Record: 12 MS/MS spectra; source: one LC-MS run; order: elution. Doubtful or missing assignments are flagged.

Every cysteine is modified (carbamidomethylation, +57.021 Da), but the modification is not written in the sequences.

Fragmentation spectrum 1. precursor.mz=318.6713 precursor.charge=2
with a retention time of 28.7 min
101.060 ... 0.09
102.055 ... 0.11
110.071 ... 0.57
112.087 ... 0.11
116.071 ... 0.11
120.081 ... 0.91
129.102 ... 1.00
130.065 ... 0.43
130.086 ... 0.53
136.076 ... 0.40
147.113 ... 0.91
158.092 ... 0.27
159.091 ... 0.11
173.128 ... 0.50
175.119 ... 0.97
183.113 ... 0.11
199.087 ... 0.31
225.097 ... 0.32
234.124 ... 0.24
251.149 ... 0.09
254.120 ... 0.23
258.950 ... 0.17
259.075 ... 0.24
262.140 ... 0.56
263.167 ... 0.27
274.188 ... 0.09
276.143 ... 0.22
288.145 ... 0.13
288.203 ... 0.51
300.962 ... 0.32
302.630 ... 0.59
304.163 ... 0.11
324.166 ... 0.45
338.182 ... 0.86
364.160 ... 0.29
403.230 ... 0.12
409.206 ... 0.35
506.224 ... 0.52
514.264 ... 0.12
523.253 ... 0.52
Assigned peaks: 262.140: y3 +TAA, 304.163: b3 +VGF, 129.102: a2, 120.081: imm F
Candidates, best first:
1. VGFATAA (0.60)
Observed mass: 635.328 Da

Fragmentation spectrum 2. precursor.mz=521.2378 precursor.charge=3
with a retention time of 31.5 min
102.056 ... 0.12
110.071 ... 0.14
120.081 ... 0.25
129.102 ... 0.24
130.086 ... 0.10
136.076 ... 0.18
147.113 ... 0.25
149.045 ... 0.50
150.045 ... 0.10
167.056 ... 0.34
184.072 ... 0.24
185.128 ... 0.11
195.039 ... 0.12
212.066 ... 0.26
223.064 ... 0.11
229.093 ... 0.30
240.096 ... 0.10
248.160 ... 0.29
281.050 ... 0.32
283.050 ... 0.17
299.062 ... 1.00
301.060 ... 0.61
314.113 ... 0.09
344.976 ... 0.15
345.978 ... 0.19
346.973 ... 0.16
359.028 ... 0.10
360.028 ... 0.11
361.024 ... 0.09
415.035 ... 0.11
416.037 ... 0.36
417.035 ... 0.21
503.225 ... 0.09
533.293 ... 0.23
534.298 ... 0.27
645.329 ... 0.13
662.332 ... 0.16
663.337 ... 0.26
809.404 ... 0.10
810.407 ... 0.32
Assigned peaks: 147.113: y1 +K, 248.160: y2 +T, 185.128: b2 +LA, 129.102: y1-H2O, 130.086: y1-NH3, 102.056: imm E
Candidates, best first:
1. LAVDEEENADNNTK (0.60)
Observed mass: 1560.692 Da

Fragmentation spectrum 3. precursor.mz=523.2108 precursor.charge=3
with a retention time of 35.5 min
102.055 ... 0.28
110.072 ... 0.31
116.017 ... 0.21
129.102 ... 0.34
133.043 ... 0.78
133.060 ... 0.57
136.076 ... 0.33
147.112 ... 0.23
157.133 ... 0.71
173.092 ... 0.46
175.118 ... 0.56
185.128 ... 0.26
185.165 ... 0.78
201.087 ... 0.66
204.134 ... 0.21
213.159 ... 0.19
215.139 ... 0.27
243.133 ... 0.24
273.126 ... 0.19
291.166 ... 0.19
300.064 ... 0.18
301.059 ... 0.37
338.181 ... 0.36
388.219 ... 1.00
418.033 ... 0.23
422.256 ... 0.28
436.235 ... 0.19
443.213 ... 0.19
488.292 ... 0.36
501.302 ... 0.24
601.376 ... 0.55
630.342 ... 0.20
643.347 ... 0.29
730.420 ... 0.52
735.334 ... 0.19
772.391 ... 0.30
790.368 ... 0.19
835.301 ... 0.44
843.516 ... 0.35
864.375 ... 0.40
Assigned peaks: 147.112: y1 +K, 204.134: y2 +G, 291.166: y3 +S, 388.219: y4 +P, 501.302: y5 +L, 630.342: y6 +E, 790.368: y7 +C, 129.102: y1-H2O, 133.043: a1, 102.055: imm E
Candidates, best first:
1. CPDGSTCCELPSGK (0.99)
Taxon: Homo sapiens; Observed mass: 1566.611 Da

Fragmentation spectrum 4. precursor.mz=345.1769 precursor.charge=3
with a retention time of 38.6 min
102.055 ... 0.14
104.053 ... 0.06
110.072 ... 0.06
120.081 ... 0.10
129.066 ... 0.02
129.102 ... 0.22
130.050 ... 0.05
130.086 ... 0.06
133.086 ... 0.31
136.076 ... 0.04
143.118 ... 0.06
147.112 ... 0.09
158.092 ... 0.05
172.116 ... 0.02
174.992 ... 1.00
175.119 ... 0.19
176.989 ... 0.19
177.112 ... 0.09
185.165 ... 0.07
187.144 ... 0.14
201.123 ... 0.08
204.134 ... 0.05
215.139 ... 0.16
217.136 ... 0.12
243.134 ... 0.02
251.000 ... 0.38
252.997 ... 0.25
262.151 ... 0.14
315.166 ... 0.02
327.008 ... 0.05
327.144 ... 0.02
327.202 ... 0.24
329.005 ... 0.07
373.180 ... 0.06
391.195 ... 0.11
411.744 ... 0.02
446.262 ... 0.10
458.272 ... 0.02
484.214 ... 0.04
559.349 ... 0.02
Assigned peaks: 175.119: y1 +R, 262.151: y2 +S, 391.195: y3 +E, 215.139: b2 +TL, 158.092: y1-NH3, 373.180: y3-H2O, 187.144: a2, 102.055: imm E
Candidates, best first:
1. TLLEGEESR (0.95)
Taxon: Homo sapiens; Observed mass: 1032.509 Da

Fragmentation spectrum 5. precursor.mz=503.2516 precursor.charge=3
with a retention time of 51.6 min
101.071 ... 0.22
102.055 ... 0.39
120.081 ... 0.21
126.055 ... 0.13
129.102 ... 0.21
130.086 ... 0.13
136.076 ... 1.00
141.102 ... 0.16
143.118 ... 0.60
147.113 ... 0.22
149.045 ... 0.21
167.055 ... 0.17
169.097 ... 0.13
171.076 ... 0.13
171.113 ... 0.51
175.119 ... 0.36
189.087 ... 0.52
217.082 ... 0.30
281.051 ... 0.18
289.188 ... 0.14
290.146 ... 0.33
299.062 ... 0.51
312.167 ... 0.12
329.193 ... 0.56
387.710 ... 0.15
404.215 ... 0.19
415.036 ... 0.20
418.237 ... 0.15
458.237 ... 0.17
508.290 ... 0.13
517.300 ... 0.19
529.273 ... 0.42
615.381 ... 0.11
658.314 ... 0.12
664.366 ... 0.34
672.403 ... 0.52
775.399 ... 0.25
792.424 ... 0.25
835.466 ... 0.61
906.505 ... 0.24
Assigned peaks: 175.119: y1 +R, 329.193: y3 +PG, 458.237: y4 +E, 529.273: y5 +A, 658.314: y6 +E, 169.097: b2 +AP, 312.167: y3-NH3, 141.102: a2, 102.055: imm E
Candidates, best first:
1. APPLVENEEAEPGR (0.90)
Taxon: Homo sapiens; Observed mass: 1506.733 Da

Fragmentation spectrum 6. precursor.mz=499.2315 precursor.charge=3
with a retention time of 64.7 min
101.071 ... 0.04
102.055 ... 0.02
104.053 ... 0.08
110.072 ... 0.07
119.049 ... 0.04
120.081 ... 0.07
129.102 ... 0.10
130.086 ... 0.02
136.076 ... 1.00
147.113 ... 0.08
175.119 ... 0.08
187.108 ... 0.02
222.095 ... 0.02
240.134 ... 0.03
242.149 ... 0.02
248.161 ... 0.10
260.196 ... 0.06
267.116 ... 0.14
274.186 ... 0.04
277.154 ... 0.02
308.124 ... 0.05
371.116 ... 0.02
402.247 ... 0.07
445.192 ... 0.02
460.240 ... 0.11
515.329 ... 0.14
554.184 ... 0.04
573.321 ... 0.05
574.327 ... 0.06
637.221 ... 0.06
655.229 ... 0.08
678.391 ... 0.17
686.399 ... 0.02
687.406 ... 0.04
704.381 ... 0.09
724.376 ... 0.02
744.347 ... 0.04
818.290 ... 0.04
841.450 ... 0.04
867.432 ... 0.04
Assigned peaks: 175.119: y1 +R, 274.186: y2 +V, 402.247: y3 +Q, 515.329: y4 +L, 678.391: y5 +Y, 841.450: y6 +Y, 554.184: b5, 655.229: b6 +T, 818.290: b7 +Y, 637.221: b6-H2O, 242.149: int(LQ), 277.154: int(YL), 101.071: imm Q, 102.055: imm E, 110.072: imm H, 136.076: imm Y
Candidates, best first:
1. HGDEDTYYLQVR (0.99)
Taxon: Homo sapiens; Observed mass: 1494.673 Da

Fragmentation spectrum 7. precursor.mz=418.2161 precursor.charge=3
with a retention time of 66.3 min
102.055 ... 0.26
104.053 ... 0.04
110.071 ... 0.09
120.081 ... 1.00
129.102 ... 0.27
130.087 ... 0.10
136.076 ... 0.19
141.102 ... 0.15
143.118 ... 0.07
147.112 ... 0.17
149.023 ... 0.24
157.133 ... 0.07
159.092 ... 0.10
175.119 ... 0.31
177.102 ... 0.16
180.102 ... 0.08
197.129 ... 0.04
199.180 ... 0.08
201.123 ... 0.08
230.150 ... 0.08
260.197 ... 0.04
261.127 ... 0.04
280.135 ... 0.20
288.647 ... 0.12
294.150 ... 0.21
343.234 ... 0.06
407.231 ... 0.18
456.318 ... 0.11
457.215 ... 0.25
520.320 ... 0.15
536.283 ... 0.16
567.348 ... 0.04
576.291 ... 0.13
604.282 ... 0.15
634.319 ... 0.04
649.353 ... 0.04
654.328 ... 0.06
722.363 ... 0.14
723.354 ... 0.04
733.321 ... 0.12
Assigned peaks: 147.112: y1 +K, 294.150: y2 +M(ox), 407.231: y3 +L, 520.320: y4 +I, 649.353: y5 +E, 457.215: b4, 604.282: b5 +F, 733.321: b6 +E, 129.102: y1-H2O, 130.087: y1-NH3, 230.150: y2-CH4SO, 343.234: y3-CH4SO, 456.318: y4-CH4SO, 576.291: a5, 261.127: int(LM(ox)), 102.055: imm E, 104.053: imm M, 120.081: imm F
Candidates, best first:
1. GRENFEILM(ox)K (0.99)
Taxon: Homo sapiens; Observed mass: 1251.626 Da

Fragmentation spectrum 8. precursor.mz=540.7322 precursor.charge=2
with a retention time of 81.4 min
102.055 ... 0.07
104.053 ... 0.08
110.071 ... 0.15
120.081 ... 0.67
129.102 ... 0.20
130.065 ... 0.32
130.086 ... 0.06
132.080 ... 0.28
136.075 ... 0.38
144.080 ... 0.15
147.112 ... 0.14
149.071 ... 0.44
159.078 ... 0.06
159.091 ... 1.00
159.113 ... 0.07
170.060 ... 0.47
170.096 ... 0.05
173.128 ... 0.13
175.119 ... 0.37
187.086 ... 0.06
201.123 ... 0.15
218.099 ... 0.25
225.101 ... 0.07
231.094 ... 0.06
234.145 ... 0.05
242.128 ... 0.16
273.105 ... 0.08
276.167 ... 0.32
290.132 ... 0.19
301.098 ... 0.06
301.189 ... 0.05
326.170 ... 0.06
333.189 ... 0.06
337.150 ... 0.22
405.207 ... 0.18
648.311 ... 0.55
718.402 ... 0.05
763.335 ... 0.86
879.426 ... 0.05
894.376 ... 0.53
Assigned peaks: 175.119: y1 +R, 276.167: y2 +T, 405.207: y3 +E, 648.311: y5 +GW, 763.335: y6 +D, 894.376: y7 +M, 290.132: a2, 102.055: imm E, 104.053: imm M, 159.091: imm W
Candidates, best first:
1. WMDGWETR (0.99)
Taxon: Homo sapiens; Observed mass: 1079.450 Da

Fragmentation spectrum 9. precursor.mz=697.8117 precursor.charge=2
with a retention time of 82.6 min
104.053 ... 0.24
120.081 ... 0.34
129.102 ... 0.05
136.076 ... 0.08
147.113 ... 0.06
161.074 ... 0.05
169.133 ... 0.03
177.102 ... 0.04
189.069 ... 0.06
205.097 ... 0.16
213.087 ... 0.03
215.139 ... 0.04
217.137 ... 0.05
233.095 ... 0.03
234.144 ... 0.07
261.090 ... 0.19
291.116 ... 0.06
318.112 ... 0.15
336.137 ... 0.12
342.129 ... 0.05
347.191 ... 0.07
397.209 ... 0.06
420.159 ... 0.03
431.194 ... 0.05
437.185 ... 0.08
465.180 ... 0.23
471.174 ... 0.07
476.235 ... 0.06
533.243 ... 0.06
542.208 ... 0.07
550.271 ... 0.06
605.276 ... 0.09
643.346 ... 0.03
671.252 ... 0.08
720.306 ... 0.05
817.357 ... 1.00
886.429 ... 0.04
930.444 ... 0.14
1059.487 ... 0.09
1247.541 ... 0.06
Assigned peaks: 930.444: y7, 1059.487: y8 +E, 1247.541: y10 +MG, 336.137: b3 +FMG, 465.180: b4 +E, 437.185: a4, 318.112: int(MGE), 104.053: imm M, 120.081: imm F
Candidates, best first:
1. FMGEDLNFHER (0.80)
Observed mass: 1393.609 Da

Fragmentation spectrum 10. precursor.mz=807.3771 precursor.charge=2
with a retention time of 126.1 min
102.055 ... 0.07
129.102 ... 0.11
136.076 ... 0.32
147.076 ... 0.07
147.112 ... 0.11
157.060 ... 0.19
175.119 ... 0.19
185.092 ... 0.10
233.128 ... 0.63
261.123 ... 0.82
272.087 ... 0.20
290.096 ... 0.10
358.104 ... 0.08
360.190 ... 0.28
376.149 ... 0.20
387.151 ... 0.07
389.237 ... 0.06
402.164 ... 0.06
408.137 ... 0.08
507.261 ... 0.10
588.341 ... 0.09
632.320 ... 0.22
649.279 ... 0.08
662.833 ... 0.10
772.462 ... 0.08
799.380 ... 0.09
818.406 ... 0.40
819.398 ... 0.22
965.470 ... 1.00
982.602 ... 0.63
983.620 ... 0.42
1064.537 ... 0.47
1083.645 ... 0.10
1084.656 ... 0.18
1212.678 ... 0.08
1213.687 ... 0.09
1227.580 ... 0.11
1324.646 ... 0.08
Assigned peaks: 147.112: y1 +K, 389.237: y3 +LE, 632.320: y5 +NE, 818.406: y6 +W, 965.470: y7 +F, 1064.537: y8 +V, 1227.580: y9 +Y, 1324.646: y10 +P, 662.833: y10++, 290.096: b3 +SSD, 387.151: b4 +P, 649.279: b6 +YV, 129.102: y1-H2O, 157.060: b2-H2O, 272.087: b3-H2O, 147.076: a2, 233.128: int(PY-CO), 261.123: int(PY), 360.190: int(PYV), 376.149: int(DPY), 507.261: int(PYVF), 102.055: imm E, 136.076: imm Y
Candidates, best first:
1. SSDPYVFWNELEK (0.99)
Taxon: Homo sapiens; Observed mass: 1612.740 Da

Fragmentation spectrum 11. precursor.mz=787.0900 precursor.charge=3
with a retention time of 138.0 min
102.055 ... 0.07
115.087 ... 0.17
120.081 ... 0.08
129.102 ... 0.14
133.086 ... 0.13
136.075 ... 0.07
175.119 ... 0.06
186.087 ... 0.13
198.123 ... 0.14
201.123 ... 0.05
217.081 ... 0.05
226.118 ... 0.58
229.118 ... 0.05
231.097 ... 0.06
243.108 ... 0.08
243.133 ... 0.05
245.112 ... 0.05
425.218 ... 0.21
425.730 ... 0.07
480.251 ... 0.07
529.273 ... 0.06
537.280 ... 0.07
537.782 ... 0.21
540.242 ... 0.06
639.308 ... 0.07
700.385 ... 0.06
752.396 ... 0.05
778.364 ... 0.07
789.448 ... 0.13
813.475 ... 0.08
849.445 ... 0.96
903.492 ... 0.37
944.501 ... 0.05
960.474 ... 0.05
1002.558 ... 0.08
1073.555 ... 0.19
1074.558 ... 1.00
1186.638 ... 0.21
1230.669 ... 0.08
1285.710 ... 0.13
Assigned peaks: 175.119: y1 +R, 425.218: y3 +SY, 540.242: y4 +D, 639.308: y5 +V, 752.396: y6 +L, 849.445: y7 +P, 1074.558: y9 +PQ, 537.782: y9++, 700.385: b6, 813.475: b7 +L, 944.501: b8 +M, 1073.555: b9 +E, 537.280: b9++, 1186.638: b10 +L, 1285.710: b11 +V, 960.474: y8-NH3, 480.251: y8-H2O++, 529.273: y9-NH3++, 198.123: int(PQ-CO), 201.123: int(SL), 217.081: int(ES), 226.118: int(PQ), 243.133: int(LE), 102.055: imm E, 136.075: imm Y
Candidates, best first:
1. LKESLELMELVPQPLVDSYR (0.98)
Taxon: Homo sapiens; Observed mass: 2358.248 Da

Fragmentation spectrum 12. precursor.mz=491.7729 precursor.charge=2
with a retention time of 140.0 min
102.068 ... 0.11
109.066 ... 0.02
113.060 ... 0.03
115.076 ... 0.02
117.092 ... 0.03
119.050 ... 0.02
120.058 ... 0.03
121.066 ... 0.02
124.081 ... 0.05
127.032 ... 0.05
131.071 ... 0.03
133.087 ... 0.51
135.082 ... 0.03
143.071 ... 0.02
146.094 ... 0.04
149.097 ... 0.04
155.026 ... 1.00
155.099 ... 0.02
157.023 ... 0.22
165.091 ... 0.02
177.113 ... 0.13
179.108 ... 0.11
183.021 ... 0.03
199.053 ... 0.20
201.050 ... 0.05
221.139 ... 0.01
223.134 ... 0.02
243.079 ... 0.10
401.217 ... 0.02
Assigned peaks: none made
Candidates, best first: unidentified
Observed mass: 981.531 Da

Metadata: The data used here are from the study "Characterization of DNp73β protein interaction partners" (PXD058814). Taxonomy: Homo sapiens. Experimental condition: strain: Saos-2; material: cells; genotype: adenoviral overexpression of DNp73beta; extract: co-immunoprecipitate. The proteins were cleaved with trypsin. MS/MS on Q Exactive HF, fragmentation by HCD.